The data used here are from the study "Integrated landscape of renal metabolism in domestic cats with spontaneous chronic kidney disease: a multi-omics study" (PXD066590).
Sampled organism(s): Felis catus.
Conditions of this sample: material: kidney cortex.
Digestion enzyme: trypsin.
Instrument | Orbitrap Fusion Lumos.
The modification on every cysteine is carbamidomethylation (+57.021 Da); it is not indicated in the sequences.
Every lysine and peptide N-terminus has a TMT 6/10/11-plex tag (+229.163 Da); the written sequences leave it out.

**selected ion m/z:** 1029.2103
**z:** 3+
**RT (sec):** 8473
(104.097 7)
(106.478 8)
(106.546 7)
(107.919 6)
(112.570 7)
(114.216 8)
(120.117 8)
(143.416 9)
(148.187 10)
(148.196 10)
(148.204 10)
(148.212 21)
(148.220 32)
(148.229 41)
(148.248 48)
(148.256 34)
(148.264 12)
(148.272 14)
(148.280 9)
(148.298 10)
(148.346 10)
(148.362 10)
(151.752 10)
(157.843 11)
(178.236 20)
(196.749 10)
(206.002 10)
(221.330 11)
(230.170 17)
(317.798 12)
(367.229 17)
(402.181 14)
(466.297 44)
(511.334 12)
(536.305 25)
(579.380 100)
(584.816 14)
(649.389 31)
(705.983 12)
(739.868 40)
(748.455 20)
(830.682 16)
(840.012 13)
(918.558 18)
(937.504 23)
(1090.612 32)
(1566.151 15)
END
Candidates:
  HVIPM(+15.99)NPNTNDLFSAVGDGIVLCK (prob. 90%)
PTMs: oxidation on M5
Chemical formula: C130[13C]8H223N33[15N]2O40S2
Monoisotopic mass: 3084.6142 Da
Share of listed intensity explained: 42%
Residues whose order the peaks leave open: P4-N6, P7-D11, L12-V16, G17-D18, G19-I20, C23-K24
Fragment assignments: 230.170: tag ion, 367.229: b1, 466.297: b2, 536.305: y2, 579.380: b3, 649.389: y3, 739.868: b11^2, 748.455: y4, 918.558: y6, 937.504: b6, 1090.612: y8